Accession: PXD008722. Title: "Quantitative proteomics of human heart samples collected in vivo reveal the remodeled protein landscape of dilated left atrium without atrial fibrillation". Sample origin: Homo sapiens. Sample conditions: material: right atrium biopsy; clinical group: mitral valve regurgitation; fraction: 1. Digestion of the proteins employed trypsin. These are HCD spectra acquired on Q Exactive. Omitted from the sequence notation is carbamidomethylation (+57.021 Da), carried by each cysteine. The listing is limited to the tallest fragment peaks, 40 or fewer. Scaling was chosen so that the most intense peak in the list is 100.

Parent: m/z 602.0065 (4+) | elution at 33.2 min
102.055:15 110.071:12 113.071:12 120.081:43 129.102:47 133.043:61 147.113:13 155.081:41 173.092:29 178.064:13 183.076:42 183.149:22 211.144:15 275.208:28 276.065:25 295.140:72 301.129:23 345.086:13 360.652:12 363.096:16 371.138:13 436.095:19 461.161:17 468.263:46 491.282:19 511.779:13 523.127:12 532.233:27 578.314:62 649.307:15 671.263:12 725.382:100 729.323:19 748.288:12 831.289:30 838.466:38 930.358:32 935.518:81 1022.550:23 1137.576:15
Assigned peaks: 102.055 a1; 110.071 immonium H; 120.081 immonium F; 129.102 y1-H2O; 133.043 immonium C(cam); 147.113 y1; 173.092 a2; 183.076 b2-H2O; 183.149 int PL-CO; 211.144 int PL; 275.208 y2; 276.065 int CD; 301.129 int YH; 345.086 int CDS-H2O; 363.096 int CDS; 371.138 b4-H2O; 436.095 int CCD; 461.161 int YHC; 468.263 y8 2+; 491.282 y4; 511.779 y9 2+; 523.127 int CCDS; 578.314 y5; 649.307 y11 2+; 671.263 b6-H2O; 725.382 y6; 729.323 y12 2+; 831.289 b7-H2O; 838.466 y7; 930.358 b8-H2O; 935.518 y8; 1022.550 y9; 1137.576 y10
Leading candidate: EAGMYHCVCCDSPLFSSEKK (0.99)
Modifications: only the fixed ones
Error: +0.5 ppm
Share of listed intensity explained: 84%
Bond coverage: 11 of 19
Protein: Methionine-R-sulfoxide reductase B2, mitochondrial (MSRB2, Q9Y3D2)
Position in protein: 84-103
Measured neutral mass: 2403.997 Da
Stretches of unproven order: E1-V8, S17-E18